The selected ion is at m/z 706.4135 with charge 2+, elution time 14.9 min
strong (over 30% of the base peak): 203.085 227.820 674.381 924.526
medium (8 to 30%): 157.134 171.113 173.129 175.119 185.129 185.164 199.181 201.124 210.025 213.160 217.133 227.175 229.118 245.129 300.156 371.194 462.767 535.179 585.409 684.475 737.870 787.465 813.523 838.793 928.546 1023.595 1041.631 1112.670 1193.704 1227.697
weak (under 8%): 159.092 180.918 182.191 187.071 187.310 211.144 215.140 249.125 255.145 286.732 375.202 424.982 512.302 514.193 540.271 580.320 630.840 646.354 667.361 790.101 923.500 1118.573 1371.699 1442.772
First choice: ALDALDEVIALIR (confidence 0.99)
PTMs: none
Precursor mass error: +3.0 ppm
Matched intensity: 23%
Bonds covered: 8 of 12
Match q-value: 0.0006
Measured neutral mass: 1410.812 Da
Order not shown by the fragments: A1-L2, I9-I12
Peak assignments:
928.546  y8
175.119  y1
300.156  b3
157.134  a2
585.409  y5
1227.697  y11
185.129  b2
813.523  y7
1041.631  y9
1112.670  y10
684.475  y6
371.194  b4

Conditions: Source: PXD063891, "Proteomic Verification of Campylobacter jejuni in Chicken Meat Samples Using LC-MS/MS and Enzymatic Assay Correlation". Recorded for this sample: material: bacterial colonies isolated from retail chicken meat; medium: selective agar, microaerobic, 37 °C; extract: whole-cell lysate, in-gel trypsin digest. The proteins underwent trypsin digestion. Acquisition was done on Orbitrap Exploris 240.